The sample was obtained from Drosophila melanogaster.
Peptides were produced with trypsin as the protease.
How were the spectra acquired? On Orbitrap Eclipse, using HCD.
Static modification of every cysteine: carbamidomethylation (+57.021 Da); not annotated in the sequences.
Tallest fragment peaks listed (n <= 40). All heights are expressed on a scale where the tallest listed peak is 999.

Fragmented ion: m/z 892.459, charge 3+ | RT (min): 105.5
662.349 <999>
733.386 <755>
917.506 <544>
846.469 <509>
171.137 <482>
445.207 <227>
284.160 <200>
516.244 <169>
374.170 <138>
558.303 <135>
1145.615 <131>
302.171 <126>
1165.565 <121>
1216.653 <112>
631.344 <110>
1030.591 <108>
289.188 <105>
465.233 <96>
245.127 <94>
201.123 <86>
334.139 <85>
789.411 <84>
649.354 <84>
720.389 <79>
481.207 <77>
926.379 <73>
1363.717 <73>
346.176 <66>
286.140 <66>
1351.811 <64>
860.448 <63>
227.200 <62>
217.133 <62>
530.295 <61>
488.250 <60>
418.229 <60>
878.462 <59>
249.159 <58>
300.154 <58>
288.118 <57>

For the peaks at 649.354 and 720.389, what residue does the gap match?
The residue mass of alanine (A) is 71.037, which matches the gap of 71.035.

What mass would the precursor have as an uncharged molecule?
That works out to 2674.355 Da: (m/z − 1.00728) × 3.

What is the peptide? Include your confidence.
{"TSLYLAASASAEFFADIALAPFEAAK": "secure"}

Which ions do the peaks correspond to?
289.188 → y3
418.229 → y4
662.349 → y6
733.386 → y7
846.469 → y8
917.506 → y9
1030.591 → y10
1145.615 → y11
1216.653 → y12
1363.717 → y13
302.171 → b3
465.233 → b4
649.354 → b6
720.389 → b7
878.462 → b9
1165.565 → b12
201.123 → y2-NH3
284.160 → b3-H2O
631.344 → b6-H2O
789.411 → b8-H2O
860.448 → b9-H2O
217.133 → int PF-CO
245.127 → int PF
288.118 → int SAE
300.154 → int ADI
334.139 → int FAD
374.170 → int PFE
445.207 → int APFE
481.207 → int FFAD
516.244 → int PFEAA

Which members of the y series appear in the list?
y3, y4, y6, y7, y8, y9, y10, y11, y12 and y13.

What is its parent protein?
Phosphate carrier protein, mitochondrial (Mpcp2, Q0E8E8), residues 159 to 184.